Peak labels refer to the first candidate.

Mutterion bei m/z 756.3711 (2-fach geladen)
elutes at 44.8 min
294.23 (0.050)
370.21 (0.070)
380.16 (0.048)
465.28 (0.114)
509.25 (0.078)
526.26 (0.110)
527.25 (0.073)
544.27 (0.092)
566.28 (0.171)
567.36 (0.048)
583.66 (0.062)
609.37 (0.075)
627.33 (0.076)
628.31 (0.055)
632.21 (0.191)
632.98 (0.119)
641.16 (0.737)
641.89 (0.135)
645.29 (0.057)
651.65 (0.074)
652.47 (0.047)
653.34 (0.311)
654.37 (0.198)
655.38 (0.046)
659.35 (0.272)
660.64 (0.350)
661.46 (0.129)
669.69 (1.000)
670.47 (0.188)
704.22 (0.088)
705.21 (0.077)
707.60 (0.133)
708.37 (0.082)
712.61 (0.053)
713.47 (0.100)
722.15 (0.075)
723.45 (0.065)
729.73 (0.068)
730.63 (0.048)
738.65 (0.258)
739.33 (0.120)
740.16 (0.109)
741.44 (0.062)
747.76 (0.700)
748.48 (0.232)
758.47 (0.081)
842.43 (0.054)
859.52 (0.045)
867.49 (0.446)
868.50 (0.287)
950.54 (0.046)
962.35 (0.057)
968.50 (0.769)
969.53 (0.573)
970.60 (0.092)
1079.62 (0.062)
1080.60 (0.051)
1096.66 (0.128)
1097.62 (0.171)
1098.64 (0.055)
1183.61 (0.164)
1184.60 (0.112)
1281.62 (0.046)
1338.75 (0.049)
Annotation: y2 at 294.23; y4 at 465.28; b6-H2O at 526.26; b6 at 544.27; y5 at 566.28; y5 13C at 567.36; b7-H2O at 627.33; y12^2 at 641.16; b7 at 645.29; y6 at 653.34; y13^2 at 669.69; b8-NH3 at 741.44; prec-H2O^2 at 747.76; b8 at 758.47; b9-NH3 at 842.43; b9 at 859.52; y8 at 867.49; y8 13C at 868.50; y9-H2O at 950.54; y9 at 968.50; y9 13C at 969.53; y10-NH3 at 1079.62; y10-NH3 13C at 1080.60; y10 at 1096.66; y11 at 1183.61; y11 13C at 1184.60
Call: SSGPSQTLTSTGNFK, confident, 99%
Mods: none
Chemical formula: C63H102N18O25
Calculated mass: 1510.7264 Da
Bond coverage: 11 of 14
Protein match: Nuclear pore complex protein Nup153 (NUP153, P49790)
Location: 911-925
Organism: Homo sapiens
Termini: one end was not made by the enzyme
Stretches of unproven order: G12-N13, F14-K15

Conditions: The sample material stems from Homo sapiens. The protease used was trypsin. Instrument: Orbitrap Fusion (fragmentation by CID). Fragment tolerance: 0.5 m/z.